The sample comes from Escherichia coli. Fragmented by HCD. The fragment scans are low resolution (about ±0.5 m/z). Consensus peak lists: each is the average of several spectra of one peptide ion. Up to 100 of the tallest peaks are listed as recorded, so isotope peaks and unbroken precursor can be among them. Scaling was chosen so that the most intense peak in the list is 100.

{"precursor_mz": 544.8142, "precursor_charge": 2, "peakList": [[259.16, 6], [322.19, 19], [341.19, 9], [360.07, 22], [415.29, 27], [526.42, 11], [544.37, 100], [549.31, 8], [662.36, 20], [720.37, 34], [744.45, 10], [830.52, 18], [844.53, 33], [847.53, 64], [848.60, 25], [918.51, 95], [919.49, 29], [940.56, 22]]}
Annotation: y2 +FR at 322.19, y5 +NIL at 662.36, y6 2+ +G at 360.07, y7 +Q at 847.53, y8 +A at 918.51, y7-NH3 at 830.52, y7 M+1 at 848.60, y8 M+1 at 919.49
Call: GIAQGNILFR
Probability correct: 0.99
Formula: C49H81N15O13
Calculated monoisotopic mass: 1087.6138 Da
Bonds covered: 5 of 9
From protein: Cyclic di-GMP-binding protein (bcsB, P37652)
Protein positions: 331-340
Organism: Escherichia coli
Residues whose order the peaks leave open: G1-I2, N6-L8, F9-R10